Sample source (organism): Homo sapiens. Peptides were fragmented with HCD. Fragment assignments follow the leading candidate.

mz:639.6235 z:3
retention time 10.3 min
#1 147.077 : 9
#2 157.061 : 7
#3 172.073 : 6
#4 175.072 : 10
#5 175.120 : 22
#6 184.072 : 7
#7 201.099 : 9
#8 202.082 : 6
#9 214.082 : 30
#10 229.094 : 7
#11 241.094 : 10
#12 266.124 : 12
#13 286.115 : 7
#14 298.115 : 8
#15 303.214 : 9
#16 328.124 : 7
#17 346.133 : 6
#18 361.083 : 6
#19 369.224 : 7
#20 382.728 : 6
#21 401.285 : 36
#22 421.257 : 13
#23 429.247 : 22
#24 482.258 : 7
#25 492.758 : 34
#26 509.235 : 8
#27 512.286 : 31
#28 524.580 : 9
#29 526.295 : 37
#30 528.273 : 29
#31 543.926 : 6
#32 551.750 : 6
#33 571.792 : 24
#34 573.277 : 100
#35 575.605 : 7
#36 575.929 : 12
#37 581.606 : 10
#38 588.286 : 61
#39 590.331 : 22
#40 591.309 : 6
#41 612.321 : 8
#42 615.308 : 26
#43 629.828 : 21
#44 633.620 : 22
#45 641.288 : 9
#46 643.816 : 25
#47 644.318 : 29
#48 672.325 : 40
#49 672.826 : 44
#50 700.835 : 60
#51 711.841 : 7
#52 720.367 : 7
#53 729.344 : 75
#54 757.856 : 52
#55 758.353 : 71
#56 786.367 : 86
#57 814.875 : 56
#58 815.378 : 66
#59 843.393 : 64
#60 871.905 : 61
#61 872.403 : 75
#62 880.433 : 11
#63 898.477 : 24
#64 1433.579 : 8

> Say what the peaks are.
175.120 y1 +R, 369.224 y3 +PP, 492.758 y10++, 528.273 y11++ +A, 571.792 y12++ +S, 615.308 y13++ +S, 643.816 y14++ +G, 672.325 y15++ +G, 700.835 y16++ +G, 729.344 y17++ +G, 757.856 y18++ +G, 786.367 y19++ +G, 814.875 y20++ +G, 843.393 y21++ +G, 871.905 y22++ +G, 581.606 y22+++, 175.072 b2 +SS, 346.133 b5 +GGG, 157.061 b2-H2O, 214.082 b3-H2O, 328.124 b5-H2O, 147.077 a2, 633.620 parent-H2O+++, 172.073 internal GN, 184.072 internal NS-H2O, 202.082 internal NS, 229.094 internal GGGG, 644.318 y14++ isotope, 672.826 y15++ isotope, 758.353 y18++ isotope, 815.378 y20++ isotope, 872.403 y22++ isotope

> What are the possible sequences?
SSGGGGGGGGGSSAGGSGNSRPPR
Reliability: very high
Competing matches: none in contention